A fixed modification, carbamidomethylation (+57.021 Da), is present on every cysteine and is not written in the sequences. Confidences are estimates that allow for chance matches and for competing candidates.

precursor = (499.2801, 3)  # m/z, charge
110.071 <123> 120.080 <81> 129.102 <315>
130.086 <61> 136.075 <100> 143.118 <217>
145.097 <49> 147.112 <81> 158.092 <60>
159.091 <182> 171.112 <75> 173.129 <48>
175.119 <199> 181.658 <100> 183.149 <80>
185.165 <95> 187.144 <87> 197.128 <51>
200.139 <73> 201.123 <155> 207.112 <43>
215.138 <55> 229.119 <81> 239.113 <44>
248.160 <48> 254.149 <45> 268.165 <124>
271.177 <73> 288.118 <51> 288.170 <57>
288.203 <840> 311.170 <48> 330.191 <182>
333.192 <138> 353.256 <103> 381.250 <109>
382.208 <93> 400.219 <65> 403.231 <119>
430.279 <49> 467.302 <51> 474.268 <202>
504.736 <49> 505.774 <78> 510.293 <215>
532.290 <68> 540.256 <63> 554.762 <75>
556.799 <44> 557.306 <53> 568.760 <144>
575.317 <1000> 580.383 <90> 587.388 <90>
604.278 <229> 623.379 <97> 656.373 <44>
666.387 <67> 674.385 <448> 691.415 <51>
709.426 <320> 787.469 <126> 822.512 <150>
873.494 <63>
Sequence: GLTLTHELVHFTK, probability 0.90
Modified residues: none | Molecular formula: C69H110N18O19 | Theoretical neutral mass: 1494.8195 Da | Share of listed intensity explained: 14% | Cleavages seen: 5 of 12 | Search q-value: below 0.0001
Interpreted peaks: 129.10 is y(1)-H2O, 143.12 is a(2), 110.07 is Imm-H, 120.08 is Imm-F, 147.11 is y(1), 505.77 is y(8)²⁺, 171.11 is b(2), 532.29 is y(4), 130.09 is y(1)-NH3, 248.16 is y(2), 254.15 is b(3)-H2O
Likely interfering peptide: AKPLGIEIVTADLR (3+, m/z 499.30): 175.12 is y(1), 200.14 is b(2), 288.20 is y(2), 403.23 is y(3), 474.27 is y(4), 575.32 is y(5), 580.38 is b(6), 674.39 is y(6), 709.43 is b(7), 787.47 is y(7), 822.51 is b(8)

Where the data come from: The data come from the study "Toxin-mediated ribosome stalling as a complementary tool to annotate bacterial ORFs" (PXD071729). The sample was sourced from Mycobacterium tuberculosis H37Rv. The peptides result from digestion with trypsin. Data were collected on Orbitrap Eclipse.